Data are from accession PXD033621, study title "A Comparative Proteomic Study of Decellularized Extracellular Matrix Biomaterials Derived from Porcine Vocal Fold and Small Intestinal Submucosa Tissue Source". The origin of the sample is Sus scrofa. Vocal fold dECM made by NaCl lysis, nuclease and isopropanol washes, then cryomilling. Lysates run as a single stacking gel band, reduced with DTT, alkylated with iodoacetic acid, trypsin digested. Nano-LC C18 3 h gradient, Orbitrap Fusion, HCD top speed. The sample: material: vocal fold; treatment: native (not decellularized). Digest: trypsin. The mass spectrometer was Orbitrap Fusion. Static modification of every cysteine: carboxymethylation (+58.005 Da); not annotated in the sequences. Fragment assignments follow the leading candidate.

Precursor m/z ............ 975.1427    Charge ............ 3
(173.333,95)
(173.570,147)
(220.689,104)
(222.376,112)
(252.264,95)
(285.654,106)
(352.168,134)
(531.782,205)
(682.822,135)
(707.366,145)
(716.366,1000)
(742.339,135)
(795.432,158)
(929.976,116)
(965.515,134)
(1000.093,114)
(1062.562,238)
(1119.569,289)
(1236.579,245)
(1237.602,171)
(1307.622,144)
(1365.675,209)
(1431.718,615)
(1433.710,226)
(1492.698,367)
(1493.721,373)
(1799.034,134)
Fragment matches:
795.432: y8+
965.515: y10+
1062.562: y11+
531.782: y11++
1119.569: y12+
1431.718: y16+
716.366: y16++
1433.710: y32++
742.339: b8+
1236.579: b14+
1307.622: b15+
682.822: b16++
1492.698: b17+
707.366: y16-H2O++
Plausible peptides:
* GAP(ox)GEKGEGGPP(ox)GIAGQPGGTGPP(ox)GPP(ox)GPQGVK (long shot, 30%)